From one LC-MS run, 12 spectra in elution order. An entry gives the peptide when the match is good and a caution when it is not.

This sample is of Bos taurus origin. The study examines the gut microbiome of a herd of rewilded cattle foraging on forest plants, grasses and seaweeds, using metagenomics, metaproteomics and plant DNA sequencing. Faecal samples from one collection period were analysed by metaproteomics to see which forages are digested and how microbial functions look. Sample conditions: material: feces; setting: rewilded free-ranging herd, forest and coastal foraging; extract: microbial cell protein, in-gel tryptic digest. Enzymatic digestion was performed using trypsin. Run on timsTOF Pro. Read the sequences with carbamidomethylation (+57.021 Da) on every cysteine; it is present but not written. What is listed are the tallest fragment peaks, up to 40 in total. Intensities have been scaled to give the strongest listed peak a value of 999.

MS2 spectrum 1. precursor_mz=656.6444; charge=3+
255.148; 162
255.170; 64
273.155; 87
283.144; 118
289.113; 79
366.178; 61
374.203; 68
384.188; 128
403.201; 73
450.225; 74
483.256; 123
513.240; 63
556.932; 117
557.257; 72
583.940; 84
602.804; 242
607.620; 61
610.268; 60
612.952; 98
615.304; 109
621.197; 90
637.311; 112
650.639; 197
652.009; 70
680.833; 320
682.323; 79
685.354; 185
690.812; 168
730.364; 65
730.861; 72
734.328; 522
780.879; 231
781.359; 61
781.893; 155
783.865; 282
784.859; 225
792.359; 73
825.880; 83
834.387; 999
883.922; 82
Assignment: GGSVTVSCP(ox)YNPKDANSAK
P(correct): 20%
Alternatives: GGSVTVSCPYNP(ox)KDANSAK (20%)
Annotated peaks for the leading candidate:
690.812  y12++
734.328  y13++
783.865  y14++
834.387  y15++
883.922  y16++
682.323  b13++
825.880  y15-NH3++
283.144  b4-H2O
384.188  b5-H2O
483.256  b6-H2O
650.639  precursor-H2O+++

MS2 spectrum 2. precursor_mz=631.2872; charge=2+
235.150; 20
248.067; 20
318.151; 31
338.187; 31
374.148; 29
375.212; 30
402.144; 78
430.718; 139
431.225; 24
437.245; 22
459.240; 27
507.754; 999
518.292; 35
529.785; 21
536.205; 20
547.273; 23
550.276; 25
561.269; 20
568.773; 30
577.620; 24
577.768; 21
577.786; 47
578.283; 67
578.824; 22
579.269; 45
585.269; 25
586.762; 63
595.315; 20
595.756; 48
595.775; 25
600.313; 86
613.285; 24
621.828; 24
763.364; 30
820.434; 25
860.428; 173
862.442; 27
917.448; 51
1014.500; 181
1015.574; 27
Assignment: none found

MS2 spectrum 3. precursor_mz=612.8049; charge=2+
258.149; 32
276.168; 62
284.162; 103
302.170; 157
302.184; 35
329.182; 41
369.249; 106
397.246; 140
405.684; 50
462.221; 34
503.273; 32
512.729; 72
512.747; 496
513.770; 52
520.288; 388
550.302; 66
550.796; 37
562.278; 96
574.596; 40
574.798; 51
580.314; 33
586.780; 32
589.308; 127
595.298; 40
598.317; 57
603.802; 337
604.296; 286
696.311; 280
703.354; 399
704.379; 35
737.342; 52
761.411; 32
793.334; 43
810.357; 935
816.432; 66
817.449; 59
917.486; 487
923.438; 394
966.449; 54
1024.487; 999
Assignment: TVTINCP(ox)FTR
P(correct): 70%
Annotated peaks:
276.168  y2
696.311  y5
810.357  y6
405.684  y6++
923.438  y7
462.221  y7++
1024.487  y8
512.747  y8++
562.278  y9++
302.170  b3
793.334  y6-NH3
284.162  b3-H2O
397.246  b4-H2O
603.802  precursor-H2O++
604.296  precursor-NH3++
329.182  TIN internal

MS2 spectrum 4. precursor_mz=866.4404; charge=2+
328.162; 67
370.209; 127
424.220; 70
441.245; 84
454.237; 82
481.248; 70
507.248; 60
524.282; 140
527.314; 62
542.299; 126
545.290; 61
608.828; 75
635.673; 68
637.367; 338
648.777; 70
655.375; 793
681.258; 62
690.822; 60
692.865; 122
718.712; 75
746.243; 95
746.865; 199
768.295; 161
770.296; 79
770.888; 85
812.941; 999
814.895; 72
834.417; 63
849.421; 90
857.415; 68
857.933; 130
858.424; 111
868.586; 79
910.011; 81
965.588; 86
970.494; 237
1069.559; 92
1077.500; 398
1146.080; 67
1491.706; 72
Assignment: unidentified

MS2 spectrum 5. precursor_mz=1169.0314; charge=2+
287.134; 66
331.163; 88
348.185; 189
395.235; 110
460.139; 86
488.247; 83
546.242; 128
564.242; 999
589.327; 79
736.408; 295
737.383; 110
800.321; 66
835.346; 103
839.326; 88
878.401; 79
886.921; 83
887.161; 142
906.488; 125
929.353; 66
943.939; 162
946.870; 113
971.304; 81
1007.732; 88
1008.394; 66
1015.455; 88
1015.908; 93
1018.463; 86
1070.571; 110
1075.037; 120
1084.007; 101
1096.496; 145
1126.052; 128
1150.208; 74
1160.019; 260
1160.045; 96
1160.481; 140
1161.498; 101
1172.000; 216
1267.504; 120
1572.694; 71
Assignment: ATNYNPSSESTDYGIFQINSK at M+1
P(correct): 50%
Annotated peaks:
348.185  y3
589.327  y5
736.408  y6
906.488  y8
886.921  y16++
943.939  y17++
287.134  b3
564.242  b5
835.346  b8
1267.504  b12
331.163  y3-NH3
878.401  y16-NH3++
1160.019  precursor-NH3++

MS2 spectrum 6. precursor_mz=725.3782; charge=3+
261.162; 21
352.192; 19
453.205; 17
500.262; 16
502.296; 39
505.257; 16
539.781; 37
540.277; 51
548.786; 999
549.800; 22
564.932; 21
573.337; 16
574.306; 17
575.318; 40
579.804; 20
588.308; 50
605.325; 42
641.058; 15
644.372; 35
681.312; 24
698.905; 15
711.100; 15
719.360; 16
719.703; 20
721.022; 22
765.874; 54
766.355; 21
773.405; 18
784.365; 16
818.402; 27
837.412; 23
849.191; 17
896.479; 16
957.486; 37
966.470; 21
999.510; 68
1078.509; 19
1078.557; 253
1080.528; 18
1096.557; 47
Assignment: no reliable match

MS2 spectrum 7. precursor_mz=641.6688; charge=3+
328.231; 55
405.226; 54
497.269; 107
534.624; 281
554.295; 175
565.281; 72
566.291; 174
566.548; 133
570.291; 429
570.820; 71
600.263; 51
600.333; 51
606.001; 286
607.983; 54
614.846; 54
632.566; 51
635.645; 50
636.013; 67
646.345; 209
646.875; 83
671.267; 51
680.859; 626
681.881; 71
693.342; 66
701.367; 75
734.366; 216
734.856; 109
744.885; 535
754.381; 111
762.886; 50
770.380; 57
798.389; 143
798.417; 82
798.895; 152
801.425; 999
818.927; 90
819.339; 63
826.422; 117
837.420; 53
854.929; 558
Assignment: not identified

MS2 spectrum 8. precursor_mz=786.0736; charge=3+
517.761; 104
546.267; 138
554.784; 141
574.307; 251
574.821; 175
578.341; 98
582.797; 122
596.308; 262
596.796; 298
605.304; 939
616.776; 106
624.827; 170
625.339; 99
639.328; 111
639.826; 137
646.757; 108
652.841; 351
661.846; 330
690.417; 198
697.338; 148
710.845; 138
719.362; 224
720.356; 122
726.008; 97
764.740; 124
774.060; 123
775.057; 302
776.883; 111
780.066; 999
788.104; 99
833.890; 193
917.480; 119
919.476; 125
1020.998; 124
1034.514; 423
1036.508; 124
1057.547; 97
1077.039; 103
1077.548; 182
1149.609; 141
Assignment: no confident match

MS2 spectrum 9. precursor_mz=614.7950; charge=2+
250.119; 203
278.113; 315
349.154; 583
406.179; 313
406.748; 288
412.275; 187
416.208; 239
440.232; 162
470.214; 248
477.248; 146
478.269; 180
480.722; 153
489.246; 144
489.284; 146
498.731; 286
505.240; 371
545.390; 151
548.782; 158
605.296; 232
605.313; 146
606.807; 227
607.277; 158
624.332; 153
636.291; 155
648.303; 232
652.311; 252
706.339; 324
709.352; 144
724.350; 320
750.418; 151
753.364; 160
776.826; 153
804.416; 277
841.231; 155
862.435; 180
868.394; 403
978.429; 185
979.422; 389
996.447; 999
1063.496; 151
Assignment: NYAGVFTDAGLT
P(correct): 99%
PTMs: none
Molecular formula: C55H81N13O19
Monoisotopic mass: 1227.5772 Da
Cleavages seen: 8 of 11
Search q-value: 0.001
From protein: Complement C3 (C3, Q2UVX4)
Taxon: Bos taurus
Order not fixed by the main ion series: N1-Y2, A9-G10, L11-T12
Annotated peaks:
724.350  y7
278.113  b2
349.154  b3
406.179  b4
505.240  b5
652.311  b6
753.364  b7
868.394  b8
996.447  b10
706.339  y7-H2O
862.435  y9-H2O
978.429  b10-H2O
979.422  b10-NH3
250.119  a2
477.248  a5

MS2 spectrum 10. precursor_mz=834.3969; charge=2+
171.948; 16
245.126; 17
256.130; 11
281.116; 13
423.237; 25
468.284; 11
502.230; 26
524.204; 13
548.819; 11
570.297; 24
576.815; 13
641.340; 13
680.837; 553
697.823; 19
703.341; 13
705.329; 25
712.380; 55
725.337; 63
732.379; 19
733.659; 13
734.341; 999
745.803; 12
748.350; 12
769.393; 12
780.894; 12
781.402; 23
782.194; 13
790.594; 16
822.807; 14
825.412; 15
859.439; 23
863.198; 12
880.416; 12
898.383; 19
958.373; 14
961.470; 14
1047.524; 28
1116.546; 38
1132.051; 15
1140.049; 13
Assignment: TVP(ox)FCSTFAAFFTR
P(correct): 75%
Annotated peaks:
423.237  y3
570.297  y4
641.340  y5
712.380  y6
859.439  y7
1047.524  y9
734.341  y12++
725.337  y12-H2O++

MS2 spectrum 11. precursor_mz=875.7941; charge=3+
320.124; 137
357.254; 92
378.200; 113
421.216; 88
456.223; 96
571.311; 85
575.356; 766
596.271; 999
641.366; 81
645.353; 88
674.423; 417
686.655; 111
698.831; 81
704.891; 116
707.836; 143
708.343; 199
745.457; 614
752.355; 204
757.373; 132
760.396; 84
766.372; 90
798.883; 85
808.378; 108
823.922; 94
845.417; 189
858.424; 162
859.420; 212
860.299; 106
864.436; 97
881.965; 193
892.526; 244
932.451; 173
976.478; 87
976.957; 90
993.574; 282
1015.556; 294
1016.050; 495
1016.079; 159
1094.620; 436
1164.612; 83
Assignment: YLTW(diox)GPLPEAGQSVTTFAVTSVLR
P(correct): 40%
Annotated peaks:
575.356  y5
674.423  y6
745.457  y7
892.526  y8
993.574  y9
1094.620  y10
704.891  y13++
881.965  y17++
1015.556  y20++
378.200  b3
596.271  b4
760.396  y15-NH3++
845.417  b7-H2O
320.124  TW(diox) internal
1016.050  y20++ 13C

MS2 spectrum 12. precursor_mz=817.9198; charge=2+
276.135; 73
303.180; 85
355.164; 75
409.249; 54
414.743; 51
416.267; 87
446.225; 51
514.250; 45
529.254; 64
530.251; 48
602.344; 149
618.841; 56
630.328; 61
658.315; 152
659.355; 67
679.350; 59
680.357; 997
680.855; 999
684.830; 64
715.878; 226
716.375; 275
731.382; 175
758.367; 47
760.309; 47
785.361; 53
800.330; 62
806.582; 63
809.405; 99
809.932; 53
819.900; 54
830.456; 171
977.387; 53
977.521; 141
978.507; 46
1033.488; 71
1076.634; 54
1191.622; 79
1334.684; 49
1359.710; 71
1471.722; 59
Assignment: GFAPADVFVQ(deam)WLQR
P(correct): 99%
PTMs: deamidation on Q10
Molecular formula: C78H111N19O20
Monoisotopic mass: 1633.8253 Da
Cleavages seen: 9 of 13
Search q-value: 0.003
Order not fixed by the main ion series: G1-F2, P4-A5, D6-V7, Q13-R14
Annotated peaks:
303.180  y2
416.267  y3
602.344  y4
731.382  y5
830.456  y6
977.521  y7
1191.622  y9
1359.710  y11
680.357  y11++
715.878  y12++
276.135  b3
658.315  b7
1033.488  b10
630.328  a7
809.405  precursor-NH3++
355.164  APAD internal
680.855  y11++ 13C
716.375  y12++ 13C